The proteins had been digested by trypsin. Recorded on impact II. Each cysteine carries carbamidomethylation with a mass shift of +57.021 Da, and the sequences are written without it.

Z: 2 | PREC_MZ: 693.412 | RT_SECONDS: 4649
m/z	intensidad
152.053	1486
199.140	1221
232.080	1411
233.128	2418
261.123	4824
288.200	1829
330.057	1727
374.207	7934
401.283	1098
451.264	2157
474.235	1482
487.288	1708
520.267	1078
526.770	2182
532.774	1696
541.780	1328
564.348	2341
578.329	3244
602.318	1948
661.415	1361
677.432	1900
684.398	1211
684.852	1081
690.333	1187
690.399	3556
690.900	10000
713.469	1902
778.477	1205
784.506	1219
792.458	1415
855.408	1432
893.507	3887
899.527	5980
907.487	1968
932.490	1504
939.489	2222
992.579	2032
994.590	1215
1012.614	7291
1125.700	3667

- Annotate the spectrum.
  y2 +LR at 288.20, y3 +I at 401.28, y6 +VNV at 713.47, y7 +A at 784.51, y8 +D at 899.53, y9 +L at 1012.61, y10 +L at 1125.70, b2 +M(ox)L at 261.12, b3 +L at 374.21, b4 +L at 487.29, b5 +D at 602.32, y9-H2O at 994.59, a2 at 233.13, parent-H2O²⁺ at 684.40

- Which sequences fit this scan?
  {"M(ox)LLLDAVNVILR": "99%"}

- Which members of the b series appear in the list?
  b2, b3, b4 and b5.